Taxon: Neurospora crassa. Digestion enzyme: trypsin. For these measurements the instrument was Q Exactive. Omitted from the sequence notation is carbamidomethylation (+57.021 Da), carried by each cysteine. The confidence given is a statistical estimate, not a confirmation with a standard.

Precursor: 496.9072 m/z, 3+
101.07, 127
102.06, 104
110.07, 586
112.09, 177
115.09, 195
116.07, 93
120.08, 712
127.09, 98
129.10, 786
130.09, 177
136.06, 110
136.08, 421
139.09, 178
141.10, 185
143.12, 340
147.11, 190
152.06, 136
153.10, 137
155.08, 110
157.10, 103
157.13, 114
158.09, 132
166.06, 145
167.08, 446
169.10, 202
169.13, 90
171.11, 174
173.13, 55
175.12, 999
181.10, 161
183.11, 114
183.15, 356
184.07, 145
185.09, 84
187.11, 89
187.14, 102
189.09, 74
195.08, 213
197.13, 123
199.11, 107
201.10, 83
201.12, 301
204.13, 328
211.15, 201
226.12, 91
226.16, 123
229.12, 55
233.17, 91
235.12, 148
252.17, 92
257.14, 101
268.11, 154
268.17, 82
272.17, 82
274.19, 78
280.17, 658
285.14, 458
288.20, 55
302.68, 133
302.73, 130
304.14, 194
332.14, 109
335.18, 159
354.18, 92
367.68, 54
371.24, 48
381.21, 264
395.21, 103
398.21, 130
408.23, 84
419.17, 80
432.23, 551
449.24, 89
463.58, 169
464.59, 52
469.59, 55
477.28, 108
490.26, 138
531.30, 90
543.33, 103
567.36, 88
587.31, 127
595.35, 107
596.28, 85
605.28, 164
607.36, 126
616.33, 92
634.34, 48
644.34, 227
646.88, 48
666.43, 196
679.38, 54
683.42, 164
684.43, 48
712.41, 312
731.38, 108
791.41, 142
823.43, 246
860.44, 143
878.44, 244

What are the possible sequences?
FHPIGAS[Phospho]PAVPMGK, 99%

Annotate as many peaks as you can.
110.07 imm H | 120.08 imm F | 129.10 y1-H2O | 130.09 y1-NH3 | 147.11 y1 | 187.11 y2-NH3 | 204.13 y2 | 257.14 a2 | 268.17 internal PIG | 285.14 b2 | 335.18 y3 | 395.21 b8-H3PO4²⁺ | 432.23 y4 | 531.30 y5 | 860.44 b9-H3PO4

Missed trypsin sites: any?
Zero.

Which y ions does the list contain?
y1, y2, y3, y4 and y5.